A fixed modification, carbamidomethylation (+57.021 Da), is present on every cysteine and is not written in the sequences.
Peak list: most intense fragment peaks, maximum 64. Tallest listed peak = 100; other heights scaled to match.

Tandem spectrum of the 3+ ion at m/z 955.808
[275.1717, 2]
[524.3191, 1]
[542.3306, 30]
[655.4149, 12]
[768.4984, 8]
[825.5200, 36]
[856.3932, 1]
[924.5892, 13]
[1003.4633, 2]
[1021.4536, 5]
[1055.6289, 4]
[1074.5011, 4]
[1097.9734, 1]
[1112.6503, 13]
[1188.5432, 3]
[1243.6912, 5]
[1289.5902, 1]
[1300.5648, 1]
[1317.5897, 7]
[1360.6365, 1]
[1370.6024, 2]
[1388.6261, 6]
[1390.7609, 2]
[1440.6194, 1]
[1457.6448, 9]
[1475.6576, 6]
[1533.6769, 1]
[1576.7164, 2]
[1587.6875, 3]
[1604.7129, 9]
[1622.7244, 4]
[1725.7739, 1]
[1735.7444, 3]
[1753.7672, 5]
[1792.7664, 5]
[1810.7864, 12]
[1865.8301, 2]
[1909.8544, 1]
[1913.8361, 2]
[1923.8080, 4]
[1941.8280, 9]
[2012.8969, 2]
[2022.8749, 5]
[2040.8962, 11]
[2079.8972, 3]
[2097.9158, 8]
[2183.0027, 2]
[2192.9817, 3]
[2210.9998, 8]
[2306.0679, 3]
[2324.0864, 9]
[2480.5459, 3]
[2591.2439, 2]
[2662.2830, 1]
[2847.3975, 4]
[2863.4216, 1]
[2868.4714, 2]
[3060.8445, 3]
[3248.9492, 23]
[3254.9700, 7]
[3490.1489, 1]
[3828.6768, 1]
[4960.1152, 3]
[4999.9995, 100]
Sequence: GLYHGVDNFANEASFMGMVGLLPGLAGK
Estimated probability: 99%
Share of listed intensity explained: 63%
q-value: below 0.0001
Measured neutral mass: 2864.402 Da
Assigned peaks: y3 275.1717, y6 542.3306, y7 655.4149, y8 768.4984, y9 825.5200, b8 856.3932, y10 924.5892, b9 1003.4633, y11 1055.6289, b10 1074.5011, y12 1112.6503, b11 1188.5432, y13 1243.6912, a12 1289.5902, b12-NH3 1300.5648, b12 1317.5897, a13 1360.6365, b13-H2O 1370.6024, b13 1388.6261, y14 1390.7609, b14-H2O 1457.6448, b14 1475.6576, b15-H2O 1604.7129, b15 1622.7244, a16 1725.7739, b16-H2O 1735.7444, b16 1753.7672, b17-H2O 1792.7664, b17 1810.7864, a18 1913.8361, b18-H2O 1923.8080, b18 1941.8280, a19 2012.8969, b19-H2O 2022.8749, b19 2040.8962, b20-H2O 2079.8972, b20 2097.9158, a21 2183.0027, b21-H2O 2192.9817, b21 2210.9998, b22-H2O 2306.0679, b22 2324.0864, b25 2591.2439, b26 2662.2830

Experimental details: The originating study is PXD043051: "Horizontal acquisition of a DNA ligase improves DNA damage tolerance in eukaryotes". This sample is of Adineta vaga origin. Experimental condition: material: whole animal soluble protein extract. Protein digestion was performed with trypsin. The mass spectrometer was timsTOF Pro.